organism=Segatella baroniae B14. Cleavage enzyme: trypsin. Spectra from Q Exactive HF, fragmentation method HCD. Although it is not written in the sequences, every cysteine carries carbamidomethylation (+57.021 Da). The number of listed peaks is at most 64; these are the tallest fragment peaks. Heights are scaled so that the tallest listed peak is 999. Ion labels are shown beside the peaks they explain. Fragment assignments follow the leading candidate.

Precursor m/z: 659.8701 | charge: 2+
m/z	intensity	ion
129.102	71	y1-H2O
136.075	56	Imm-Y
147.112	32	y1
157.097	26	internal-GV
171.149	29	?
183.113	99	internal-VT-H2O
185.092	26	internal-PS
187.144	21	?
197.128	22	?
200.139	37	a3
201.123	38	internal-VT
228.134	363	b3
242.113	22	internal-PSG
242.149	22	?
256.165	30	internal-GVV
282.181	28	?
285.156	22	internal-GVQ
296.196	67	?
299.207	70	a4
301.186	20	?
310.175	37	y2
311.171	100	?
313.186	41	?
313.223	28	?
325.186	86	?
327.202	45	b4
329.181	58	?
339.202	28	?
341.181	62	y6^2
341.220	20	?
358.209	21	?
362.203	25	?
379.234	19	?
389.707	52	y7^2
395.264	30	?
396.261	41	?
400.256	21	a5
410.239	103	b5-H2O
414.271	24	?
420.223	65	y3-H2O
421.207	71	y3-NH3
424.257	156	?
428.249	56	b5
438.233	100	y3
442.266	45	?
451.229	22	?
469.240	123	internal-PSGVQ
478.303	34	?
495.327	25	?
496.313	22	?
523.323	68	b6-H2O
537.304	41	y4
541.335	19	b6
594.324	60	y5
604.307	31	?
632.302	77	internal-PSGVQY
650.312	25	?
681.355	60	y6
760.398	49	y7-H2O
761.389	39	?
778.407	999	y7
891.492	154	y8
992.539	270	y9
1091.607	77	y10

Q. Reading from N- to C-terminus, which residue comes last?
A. Residue: lysine (K).

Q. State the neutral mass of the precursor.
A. That works out to 1317.726 Da: (m/z − 1.00728) × 2.

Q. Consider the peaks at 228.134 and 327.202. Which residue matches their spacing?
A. The separation is 99.068, consistent with valine (V) at residue mass 99.068.

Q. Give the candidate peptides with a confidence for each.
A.
1. AGVVTLPSGVQYK	confident, 99%

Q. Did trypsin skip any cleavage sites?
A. No, none.